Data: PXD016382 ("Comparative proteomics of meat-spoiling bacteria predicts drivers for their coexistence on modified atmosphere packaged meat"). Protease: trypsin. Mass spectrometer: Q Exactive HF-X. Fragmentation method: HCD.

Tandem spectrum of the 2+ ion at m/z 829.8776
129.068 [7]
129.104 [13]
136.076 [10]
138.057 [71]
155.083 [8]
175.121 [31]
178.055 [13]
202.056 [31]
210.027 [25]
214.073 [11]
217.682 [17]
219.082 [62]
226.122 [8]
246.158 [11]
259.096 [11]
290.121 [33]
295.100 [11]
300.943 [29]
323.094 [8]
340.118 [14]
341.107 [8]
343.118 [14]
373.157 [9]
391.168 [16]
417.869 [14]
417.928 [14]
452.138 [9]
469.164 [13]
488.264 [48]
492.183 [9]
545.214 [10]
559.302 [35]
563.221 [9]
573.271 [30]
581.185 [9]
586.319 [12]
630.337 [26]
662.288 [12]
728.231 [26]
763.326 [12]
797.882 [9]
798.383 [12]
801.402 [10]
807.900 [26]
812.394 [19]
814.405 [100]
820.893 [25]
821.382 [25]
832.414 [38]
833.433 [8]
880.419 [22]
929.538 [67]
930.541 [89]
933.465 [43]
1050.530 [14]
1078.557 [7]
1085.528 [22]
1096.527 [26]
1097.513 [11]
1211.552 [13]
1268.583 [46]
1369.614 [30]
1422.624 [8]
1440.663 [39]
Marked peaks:
  136.08 Y immonium
  155.08 b2-CH4SO
  175.12 y1
  219.08 b2
  226.12 b3-CH4SO
  246.16 y2
  290.12 b3
  373.16 b4-H2O
  391.17 b4
  488.26 y5
  545.21 b6-H2O
  559.30 y6
  563.22 b6
  630.34 y7
  662.29 b7-CH4SO
  832.41 y8
  933.47 y9
  1096.53 y10
  1211.55 y11
  1268.58 y12
  1369.61 y13
  1440.66 y14
Possible peptides:
* AM(+15.99)ATGDYTW(+15.99)AAGGQAR (90%)
Modifications: oxidation on M2 and oxidation on W9; Mass error: +15.2 ppm; Explained intensity: 38%; Backbone bonds with an ion: 12 of 15; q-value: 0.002; Stretches of unproven order: A1-M2, G12-Q14